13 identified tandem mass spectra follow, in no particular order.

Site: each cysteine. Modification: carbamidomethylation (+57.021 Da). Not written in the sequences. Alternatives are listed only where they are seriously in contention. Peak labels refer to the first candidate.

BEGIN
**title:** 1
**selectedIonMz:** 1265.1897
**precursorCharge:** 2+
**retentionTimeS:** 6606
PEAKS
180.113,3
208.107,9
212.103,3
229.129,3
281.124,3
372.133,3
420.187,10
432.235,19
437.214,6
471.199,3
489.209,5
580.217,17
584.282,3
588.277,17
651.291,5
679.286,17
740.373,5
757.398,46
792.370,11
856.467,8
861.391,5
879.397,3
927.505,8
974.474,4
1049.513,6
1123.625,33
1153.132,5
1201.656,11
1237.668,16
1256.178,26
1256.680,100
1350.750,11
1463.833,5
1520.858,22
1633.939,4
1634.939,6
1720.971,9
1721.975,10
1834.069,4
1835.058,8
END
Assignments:
- 432.235: y3
- 757.398: y6
- 856.467: y7
- 927.505: y8
- 1123.625: y10
- 1237.668: y11
- 1350.750: y12
- 1463.833: y13
- 1520.858: y14
- 1633.939: y15
- 1720.971: y16
- 1834.069: y17
- 437.214: b5
- 229.129: y2-17
- 740.373: y6-17
- 208.107: b2-18
- 420.187: b5-17
- 580.217: b6-17
- 679.286: b7-17
- 792.370: b8-17
- 879.397: b9-17
- 1049.513: b11-17
- 1256.178: precursor-18(2+)
- 1256.680: precursor-17(2+)
- 212.103: internal-NP
- 372.133: internal-PGGC
- 471.199: internal-PGGCV
- 584.282: internal-PGGCVL
- 1634.939: y15 M+1
- 1721.975: y16 M+1
- 1835.058: y17 M+1
Leading candidate: QPPGGCVLSLGLLNPVAVPLDWAR, firm, 99%
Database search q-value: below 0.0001; Residues whose order the peaks leave open: Q1-G5, C6-V7, P15-V16, P19-D21, W22-R24

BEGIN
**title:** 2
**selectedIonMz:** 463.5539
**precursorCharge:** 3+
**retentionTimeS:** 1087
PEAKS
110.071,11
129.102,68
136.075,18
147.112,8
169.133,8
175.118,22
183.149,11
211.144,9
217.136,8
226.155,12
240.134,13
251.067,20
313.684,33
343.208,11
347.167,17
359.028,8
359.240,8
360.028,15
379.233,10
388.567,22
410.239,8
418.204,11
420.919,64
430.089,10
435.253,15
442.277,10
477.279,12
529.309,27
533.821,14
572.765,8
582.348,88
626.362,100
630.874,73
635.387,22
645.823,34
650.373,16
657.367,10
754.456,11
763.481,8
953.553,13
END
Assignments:
- 175.118: y1
- 657.367: y5
- 572.765: y9(2+)
- 217.136: a2
Leading candidate: IMNEEDPEKQR, good, 90%
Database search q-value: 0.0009; Residues whose order the peaks leave open: I1-M2, N3-D6, P7-Q10

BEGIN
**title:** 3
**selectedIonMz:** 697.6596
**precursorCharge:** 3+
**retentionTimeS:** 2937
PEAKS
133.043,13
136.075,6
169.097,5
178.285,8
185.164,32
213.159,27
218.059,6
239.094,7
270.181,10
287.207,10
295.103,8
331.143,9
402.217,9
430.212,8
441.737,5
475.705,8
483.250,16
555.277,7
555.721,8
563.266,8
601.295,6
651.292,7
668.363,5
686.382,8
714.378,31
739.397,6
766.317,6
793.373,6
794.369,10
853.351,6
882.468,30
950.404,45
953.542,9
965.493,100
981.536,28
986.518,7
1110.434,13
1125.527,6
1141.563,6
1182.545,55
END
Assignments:
- 651.292: y5
- 766.317: y6
- 853.351: y7
- 950.404: y8
- 475.705: y8(2+)
- 1110.434: y9
- 555.721: y9(2+)
- 601.295: b5
- 714.378: b6
- 882.468: b8
- 441.737: b8(2+)
- 981.536: b9
- 1141.563: b10
- 686.382: a6
- 953.542: a9
- 331.143: internal-AVC
- 133.043: Imm-C(cam)
Leading candidate: REVESLPAVCPSDGCTWK, good, 90%
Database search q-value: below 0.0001; Residues whose order the peaks leave open: R1-S5, P7-A8, G14-K18

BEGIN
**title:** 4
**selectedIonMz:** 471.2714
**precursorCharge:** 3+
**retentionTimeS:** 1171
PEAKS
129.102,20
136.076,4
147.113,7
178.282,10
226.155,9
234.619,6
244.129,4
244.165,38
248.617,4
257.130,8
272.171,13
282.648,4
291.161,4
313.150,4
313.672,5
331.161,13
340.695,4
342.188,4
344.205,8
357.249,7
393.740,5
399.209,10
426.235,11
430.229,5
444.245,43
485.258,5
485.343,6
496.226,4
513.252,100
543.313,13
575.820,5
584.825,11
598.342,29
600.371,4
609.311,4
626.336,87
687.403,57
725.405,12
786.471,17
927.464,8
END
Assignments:
- 147.113: y1
- 244.165: y2
- 357.249: y3
- 485.343: y4
- 600.371: y5
- 687.403: y6
- 344.205: y6(2+)
- 786.471: y7
- 393.740: y7(2+)
- 342.188: b3
- 399.209: b4
- 513.252: b5
- 257.130: b5(2+)
- 626.336: b6
- 313.672: b6(2+)
- 725.405: b7
- 927.464: b9
- 584.825: b11(2+)
- 129.102: y1-18
- 226.155: y2-18
- 496.226: b5-17
- 248.617: b5-17(2+)
- 609.311: b6-17
- 575.820: b11-18(2+)
- 485.258: a5
- 598.342: a6
- 244.129: internal-DK
- 313.150: internal-SDK-18
- 331.161: internal-SDK
- 430.229: internal-VSDK
- 444.245: internal-SDKI
Leading candidate: RANGNLVSDKIPK, firm, 99%
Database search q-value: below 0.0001; Residues whose order the peaks leave open: R1-N3

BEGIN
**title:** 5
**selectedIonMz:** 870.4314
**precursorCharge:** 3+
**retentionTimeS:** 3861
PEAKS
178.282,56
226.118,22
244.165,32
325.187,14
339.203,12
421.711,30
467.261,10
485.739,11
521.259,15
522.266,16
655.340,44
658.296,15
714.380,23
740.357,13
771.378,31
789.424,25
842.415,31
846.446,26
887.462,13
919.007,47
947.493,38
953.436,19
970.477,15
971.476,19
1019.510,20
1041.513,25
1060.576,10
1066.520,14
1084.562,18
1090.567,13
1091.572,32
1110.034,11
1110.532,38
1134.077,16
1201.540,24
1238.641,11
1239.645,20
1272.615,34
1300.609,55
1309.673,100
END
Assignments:
- 244.165: y2
- 714.380: y7
- 971.476: y9
- 1084.562: y10
- 1309.673: y12
- 655.340: y12(2+)
- 658.296: b5
- 771.378: b6
- 842.415: b7
- 421.711: b7(2+)
- 970.477: b8
- 485.739: b8(2+)
- 1041.513: b9
- 521.259: b9(2+)
- 1201.540: b10
- 1300.609: b11
- 1272.615: a11
- 226.118: internal-PQ
- 325.187: internal-VPQ
- 339.203: internal-PQL
- 467.261: internal-PQLQ
Leading candidate: RGEWELAQACVPQLQEGQGDIPK, firm, 99%
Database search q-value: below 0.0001; Residues whose order the peaks leave open: R1-E5, P12-Q13, Q15-E16, G17-I21, P22-K23

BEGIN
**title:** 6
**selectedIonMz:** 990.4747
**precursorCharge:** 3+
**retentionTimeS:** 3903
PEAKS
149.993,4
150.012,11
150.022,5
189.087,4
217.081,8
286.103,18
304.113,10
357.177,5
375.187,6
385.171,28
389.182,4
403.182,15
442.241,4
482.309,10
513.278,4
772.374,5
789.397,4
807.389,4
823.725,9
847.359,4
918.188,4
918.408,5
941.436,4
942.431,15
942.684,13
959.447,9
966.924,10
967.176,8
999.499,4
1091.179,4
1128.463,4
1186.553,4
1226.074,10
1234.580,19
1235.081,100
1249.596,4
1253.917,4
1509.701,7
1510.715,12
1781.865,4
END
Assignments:
- 442.241: y4
- 513.278: y5
- 772.374: y7
- 999.499: y9
- 1249.596: y11
- 1509.701: y13
- 1234.580: y22(2+)
- 217.081: b2
- 304.113: b3
- 403.182: b4
- 1226.074: y22-17(2+)
- 286.103: b3-18
- 385.171: b4-18
- 189.087: a2
- 375.187: a4
Leading candidate: SESVVPPNYSEGTLPYSYNLCVAHTGK, good, 90%
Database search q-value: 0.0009; Residues whose order the peaks leave open: S1-E2, P6-L14, P15-Y16, S17-Y18, N19-L20, C21-V22, H24-K27

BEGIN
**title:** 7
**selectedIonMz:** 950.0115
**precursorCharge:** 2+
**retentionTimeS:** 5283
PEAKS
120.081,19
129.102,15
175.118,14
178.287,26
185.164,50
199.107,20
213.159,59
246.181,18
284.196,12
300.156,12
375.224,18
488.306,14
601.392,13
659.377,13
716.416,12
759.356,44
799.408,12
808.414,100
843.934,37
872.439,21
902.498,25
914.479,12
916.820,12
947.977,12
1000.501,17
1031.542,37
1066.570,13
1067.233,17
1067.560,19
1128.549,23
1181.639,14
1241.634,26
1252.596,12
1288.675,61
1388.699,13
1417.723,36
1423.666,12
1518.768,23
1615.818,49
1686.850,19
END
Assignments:
- 246.181: y2
- 375.224: y3
- 488.306: y4
- 601.392: y5
- 716.416: y6
- 902.498: y7
- 1031.542: y8
- 1288.675: y11
- 1417.723: y12
- 1518.768: y13
- 1615.818: y14
- 808.414: y14(2+)
- 1686.850: y15
- 843.934: y15(2+)
- 213.159: b2
- 284.196: b3
- 129.102: y1-18
- 799.408: y14-18(2+)
- 185.164: a2
- 199.107: internal-PT
Leading candidate: LVAPTEGSLEWDILEVK, firm, 99%
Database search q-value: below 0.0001; Residues whose order the peaks leave open: L1-V2, G7-L9, V16-K17

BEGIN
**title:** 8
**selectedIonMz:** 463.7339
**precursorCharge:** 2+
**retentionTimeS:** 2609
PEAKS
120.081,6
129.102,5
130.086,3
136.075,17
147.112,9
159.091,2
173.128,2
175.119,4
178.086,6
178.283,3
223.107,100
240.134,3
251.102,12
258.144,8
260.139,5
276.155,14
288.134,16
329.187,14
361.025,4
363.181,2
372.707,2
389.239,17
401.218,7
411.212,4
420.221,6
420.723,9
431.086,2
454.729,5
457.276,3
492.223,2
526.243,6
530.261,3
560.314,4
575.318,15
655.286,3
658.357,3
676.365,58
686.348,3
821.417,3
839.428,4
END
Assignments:
- 147.112: y1
- 276.155: y2
- 389.239: y3
- 575.318: y4
- 676.365: y5
- 839.428: y6
- 420.221: y6(2+)
- 251.102: b2
- 129.102: y1-18
- 130.086: y1-17
- 258.144: y2-18
- 658.357: y5-18
- 821.417: y6-18
- 411.212: y6-18(2+)
- 223.107: a2
- 454.729: precursor-18(2+)
- 260.139: internal-TW-28
- 288.134: internal-TW
- 401.218: internal-TWL
- 530.261: internal-TWLE
- 136.075: Imm-Y
- 159.091: Imm-W
Leading candidate: SYTWLEK, firm, 99%
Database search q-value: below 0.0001; Residues whose order the peaks leave open: none

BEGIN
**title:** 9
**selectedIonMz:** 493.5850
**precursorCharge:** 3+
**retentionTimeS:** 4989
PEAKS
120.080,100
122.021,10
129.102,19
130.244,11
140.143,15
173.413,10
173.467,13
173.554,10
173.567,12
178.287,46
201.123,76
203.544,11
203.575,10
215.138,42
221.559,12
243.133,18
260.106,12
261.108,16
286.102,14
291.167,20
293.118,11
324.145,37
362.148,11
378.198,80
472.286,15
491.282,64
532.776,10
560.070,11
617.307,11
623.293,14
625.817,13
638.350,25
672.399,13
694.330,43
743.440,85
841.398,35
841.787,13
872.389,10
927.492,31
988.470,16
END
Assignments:
- 291.167: y3
- 378.198: y4
- 491.282: y5
- 638.350: y6
- 927.492: y9
- 532.776: y10(2+)
- 625.817: y11(2+)
- 623.293: b5
- 694.330: b6
- 841.398: b7
- 988.470: b8
- 129.102: y1-18
- 617.307: y11-17(2+)
- 201.123: a2
- 324.145: internal-WH
- 120.080: Imm-F
Leading candidate: DLWHAAFFLSGSK, firm, 99%
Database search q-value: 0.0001; Residues whose order the peaks leave open: D1-L2, G11-K13

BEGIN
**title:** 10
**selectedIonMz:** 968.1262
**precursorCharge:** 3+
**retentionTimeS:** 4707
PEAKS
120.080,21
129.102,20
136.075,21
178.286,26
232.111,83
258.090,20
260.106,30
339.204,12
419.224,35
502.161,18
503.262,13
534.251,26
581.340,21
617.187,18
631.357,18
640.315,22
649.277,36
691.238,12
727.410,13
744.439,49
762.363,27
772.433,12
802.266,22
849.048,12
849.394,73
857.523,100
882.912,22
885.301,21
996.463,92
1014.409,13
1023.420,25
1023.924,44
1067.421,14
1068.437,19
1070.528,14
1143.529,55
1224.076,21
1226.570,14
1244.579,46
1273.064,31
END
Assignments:
- 419.224: y4
- 534.251: y5
- 649.277: y6
- 762.363: y7
- 849.394: y8
- 996.463: y9
- 1143.529: y10
- 1244.579: y11
- 1023.420: y18(2+)
- 631.357: b5
- 744.439: b6
- 857.523: b7
- 129.102: y1-18
- 1226.570: y11-18
- 1014.409: y18-18(2+)
- 339.204: b3-17
- 727.410: b6-17
- 258.090: internal-PC
- 502.161: internal-PCED
- 503.262: internal-NFQI
- 617.187: internal-PCEDD
- 120.080: Imm-F
- 1023.924: y18(2+) M+1
Leading candidate: IKNFQILPCEDDGQTFFSLDDGNTK, good, 90%
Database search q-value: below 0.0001; Residues whose order the peaks leave open: I1-Q5, P8-Q14, G22-K25

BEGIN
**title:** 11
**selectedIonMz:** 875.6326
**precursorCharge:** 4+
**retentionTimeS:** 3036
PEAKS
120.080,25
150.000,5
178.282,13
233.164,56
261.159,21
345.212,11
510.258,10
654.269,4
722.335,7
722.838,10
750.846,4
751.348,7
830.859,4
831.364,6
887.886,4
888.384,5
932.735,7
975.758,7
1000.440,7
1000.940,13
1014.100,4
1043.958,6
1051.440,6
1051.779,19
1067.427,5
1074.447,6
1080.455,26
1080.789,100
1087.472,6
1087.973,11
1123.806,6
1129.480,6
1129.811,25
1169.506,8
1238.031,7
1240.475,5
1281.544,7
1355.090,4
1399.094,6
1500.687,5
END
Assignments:
- 345.212: y3
- 510.258: y8(2+)
- 722.335: y12(2+)
- 1500.687: y13
- 750.846: y13(2+)
- 830.859: y14(2+)
- 887.886: y15(2+)
- 1000.440: y17(2+)
- 1043.958: y18(2+)
- 1087.472: y19(2+)
- 1051.440: y28(3+)
- 1080.455: y29(3+)
- 1129.480: y30(3+)
- 261.159: b2
- 233.164: a2
- 654.269: internal-PQNCGP
- 120.080: Imm-F
- 722.838: y12(2+) M+1
- 751.348: y13(2+) M+1
- 831.364: y14(2+) M+1
- 888.384: y15(2+) M+1
- 1000.940: y17(2+) M+1
- 1051.779: y28(3+) M+1
- 1087.973: y19(2+) M+1
Leading candidate: IFSGGDQSFSHYSSPQNCGPPDDFRCPNPTK, good, 90%
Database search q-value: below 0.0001; Residues whose order the peaks leave open: G4-Y12, P15-Q16, P20-D23, F24-N28, P29-K31

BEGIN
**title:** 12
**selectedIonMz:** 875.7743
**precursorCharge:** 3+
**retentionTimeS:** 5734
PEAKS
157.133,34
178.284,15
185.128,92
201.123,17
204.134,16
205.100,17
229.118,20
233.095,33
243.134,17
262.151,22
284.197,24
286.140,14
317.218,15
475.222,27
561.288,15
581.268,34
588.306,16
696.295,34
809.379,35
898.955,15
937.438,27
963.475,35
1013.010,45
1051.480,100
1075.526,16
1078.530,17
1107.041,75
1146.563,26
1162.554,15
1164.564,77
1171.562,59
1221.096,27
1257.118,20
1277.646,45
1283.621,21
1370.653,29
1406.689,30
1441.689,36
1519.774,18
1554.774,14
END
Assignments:
- 204.134: y2
- 317.218: y3
- 561.288: y5
- 1283.621: y12
- 1370.653: y13
- 1441.689: y14
- 1554.774: y15
- 898.955: y17(2+)
- 963.475: y18(2+)
- 1013.010: y19(2+)
- 1078.530: y20(2+)
- 1107.041: y21(2+)
- 1171.562: y22(2+)
- 1221.096: y23(2+)
- 185.128: b2
- 284.197: b3
- 1162.554: y22-18(2+)
- 157.133: a2
- 201.123: internal-VE-28
- 229.118: internal-VE
- 243.134: internal-EL
- 286.140: internal-VEG
Leading candidate: LAVEGMVEELIASH[+15.9949]ADVNAVDELGK, firm, 99%
Residues whose order the peaks leave open: L1-A2, E9-L10, H14-V20, D21-E22, G24-K25

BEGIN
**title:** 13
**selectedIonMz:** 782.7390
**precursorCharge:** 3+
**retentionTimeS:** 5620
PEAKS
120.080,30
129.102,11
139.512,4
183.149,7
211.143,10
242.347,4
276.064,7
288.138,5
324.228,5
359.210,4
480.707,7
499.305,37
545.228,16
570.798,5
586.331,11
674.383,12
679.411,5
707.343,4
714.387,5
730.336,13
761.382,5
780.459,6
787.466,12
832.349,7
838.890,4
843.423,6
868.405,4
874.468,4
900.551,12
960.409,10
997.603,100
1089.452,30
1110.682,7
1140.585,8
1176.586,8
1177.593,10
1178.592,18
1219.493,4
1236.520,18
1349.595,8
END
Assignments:
- 674.383: y6
- 787.466: y7
- 900.551: y8
- 997.603: y9
- 499.305: y9(2+)
- 1110.682: y10
- 276.064: b2
- 832.349: b7
- 960.409: b8
- 480.707: b8(2+)
- 1089.452: b9
- 545.228: b9(2+)
- 1236.520: b10
- 1349.595: b11
- 129.102: y1-18
- 1219.493: b10-17
- 183.149: internal-IP-28
- 211.143: internal-IP
- 324.228: internal-IPL
- 679.411: internal-PLINQI
- 120.080: Imm-F
Leading candidate: DCEAKDLQEFIPLINQITAK, good, 90%
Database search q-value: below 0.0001; Residues whose order the peaks leave open: D1-C2, E3-L7, N15-K20

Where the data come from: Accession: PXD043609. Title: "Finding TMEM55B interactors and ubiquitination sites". Species: Homo sapiens. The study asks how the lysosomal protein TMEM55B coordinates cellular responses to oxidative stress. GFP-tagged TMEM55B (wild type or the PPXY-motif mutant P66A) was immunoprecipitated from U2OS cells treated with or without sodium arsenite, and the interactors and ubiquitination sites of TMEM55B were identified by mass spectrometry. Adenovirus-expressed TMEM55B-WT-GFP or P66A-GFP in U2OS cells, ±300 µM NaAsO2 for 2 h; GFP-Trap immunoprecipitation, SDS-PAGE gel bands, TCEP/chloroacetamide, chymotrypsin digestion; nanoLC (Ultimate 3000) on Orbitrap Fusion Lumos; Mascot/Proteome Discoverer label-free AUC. Spectra were recorded on Orbitrap Fusion Lumos using HCD fragmentation.